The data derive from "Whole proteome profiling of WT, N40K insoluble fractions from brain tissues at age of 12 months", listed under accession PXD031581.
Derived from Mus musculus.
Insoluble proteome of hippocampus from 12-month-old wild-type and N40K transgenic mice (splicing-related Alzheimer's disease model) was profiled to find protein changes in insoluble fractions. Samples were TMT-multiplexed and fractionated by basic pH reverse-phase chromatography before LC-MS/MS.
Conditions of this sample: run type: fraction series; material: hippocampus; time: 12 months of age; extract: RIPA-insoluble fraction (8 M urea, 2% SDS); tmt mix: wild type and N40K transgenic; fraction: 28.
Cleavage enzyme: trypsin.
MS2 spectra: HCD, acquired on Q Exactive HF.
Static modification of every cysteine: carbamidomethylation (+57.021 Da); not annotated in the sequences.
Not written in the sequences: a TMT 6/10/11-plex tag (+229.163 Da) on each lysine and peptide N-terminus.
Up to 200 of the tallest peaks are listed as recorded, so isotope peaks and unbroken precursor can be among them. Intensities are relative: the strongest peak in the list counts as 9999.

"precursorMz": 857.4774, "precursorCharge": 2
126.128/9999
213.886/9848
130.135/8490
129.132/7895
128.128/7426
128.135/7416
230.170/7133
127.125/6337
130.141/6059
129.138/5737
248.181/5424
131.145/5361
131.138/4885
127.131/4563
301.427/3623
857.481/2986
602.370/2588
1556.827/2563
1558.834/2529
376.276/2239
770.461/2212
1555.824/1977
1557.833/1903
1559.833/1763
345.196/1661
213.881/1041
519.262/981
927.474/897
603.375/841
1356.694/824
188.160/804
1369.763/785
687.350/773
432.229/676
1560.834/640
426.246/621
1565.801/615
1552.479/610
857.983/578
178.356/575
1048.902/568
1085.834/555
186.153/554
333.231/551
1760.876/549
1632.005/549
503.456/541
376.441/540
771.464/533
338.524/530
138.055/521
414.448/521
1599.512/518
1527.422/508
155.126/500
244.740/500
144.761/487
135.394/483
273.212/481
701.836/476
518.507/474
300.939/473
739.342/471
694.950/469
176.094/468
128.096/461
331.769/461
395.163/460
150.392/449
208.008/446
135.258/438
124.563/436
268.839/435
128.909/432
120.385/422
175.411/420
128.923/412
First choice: DSSPATRPAPEK, 90%
Modifications: only the fixed ones; Theoretical neutral mass: 1712.9463 Da; Share of listed intensity explained: 65%; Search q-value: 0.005
Fragment matches: 126.128 is reporter, 130.135 is reporter, 129.132 is reporter, 128.128 is reporter, 128.135 is reporter, 230.170 is tag ion, 127.125 is reporter, 130.141 is reporter, 129.138 is reporter, 131.145 is reporter, 131.138 is reporter, 127.131 is reporter, 857.481 is p²⁺, 602.370 is y3, 376.276 is y1, 770.461 is y5, 345.196 is b1, 519.262 is b3, 927.474 is b7-NH3, 603.375 is y3 13C, 1369.763 is y11, 687.350 is b5, 432.229 is b2, 857.983 is p²⁺ 13C, 771.464 is y5 13C